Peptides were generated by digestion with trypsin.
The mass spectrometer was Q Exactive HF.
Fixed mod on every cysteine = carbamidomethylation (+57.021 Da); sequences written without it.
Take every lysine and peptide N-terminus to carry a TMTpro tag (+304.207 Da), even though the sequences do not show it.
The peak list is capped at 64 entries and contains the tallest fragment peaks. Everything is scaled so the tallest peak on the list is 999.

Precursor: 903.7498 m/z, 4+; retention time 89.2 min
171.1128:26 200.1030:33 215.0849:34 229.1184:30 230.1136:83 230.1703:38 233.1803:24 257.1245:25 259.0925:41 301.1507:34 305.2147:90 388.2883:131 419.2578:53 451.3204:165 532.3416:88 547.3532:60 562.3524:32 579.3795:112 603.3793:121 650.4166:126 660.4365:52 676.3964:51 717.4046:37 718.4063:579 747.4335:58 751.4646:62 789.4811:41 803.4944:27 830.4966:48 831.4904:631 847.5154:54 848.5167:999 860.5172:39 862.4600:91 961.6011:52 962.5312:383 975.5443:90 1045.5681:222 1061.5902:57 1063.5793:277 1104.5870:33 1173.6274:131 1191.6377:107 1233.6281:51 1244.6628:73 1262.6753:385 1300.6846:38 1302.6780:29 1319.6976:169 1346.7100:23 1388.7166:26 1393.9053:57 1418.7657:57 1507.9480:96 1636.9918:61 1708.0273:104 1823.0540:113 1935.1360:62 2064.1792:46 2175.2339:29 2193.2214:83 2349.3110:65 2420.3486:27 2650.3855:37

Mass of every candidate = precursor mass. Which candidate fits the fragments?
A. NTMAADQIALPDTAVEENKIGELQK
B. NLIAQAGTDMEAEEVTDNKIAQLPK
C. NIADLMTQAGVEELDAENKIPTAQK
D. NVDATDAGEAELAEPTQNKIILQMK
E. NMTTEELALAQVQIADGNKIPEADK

Answer: C

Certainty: near certain, 99%
Assignments: 451.32 y1+; 579.38 y2+; 650.42 y3+; 751.46 y4+; 848.52 y5+; 961.60 y6+; 1393.91 y7+; 1507.95 y8+; 1636.99 y9+; 1708.03 y10+; 1823.05 y11+; 419.26 b1+; 532.34 b2+; 603.38 b3+; 718.41 b4+; 831.49 b5+; 962.53 b6+; 1063.58 b7+; 1191.64 b8+; 1262.68 b9+; 1319.70 b10+; 1418.77 b11+; 562.35 y2-NH3+; 1045.57 b7-H2O+; 1173.63 b8-H2O+; 1244.66 b9-H2O+; 1302.68 b10-NH3+; 803.49 a5+; 200.10 int. QA; 229.12 int. DL; 230.11 int. TQ; 257.12 int. QAG; 259.09 int. EE; 301.15 int. TQA; 547.35 int. NK; 660.44 int. NKI; 676.40 int. ENK; 747.43 int. AENK; 789.48 int. ENKI; 305.21 tag ion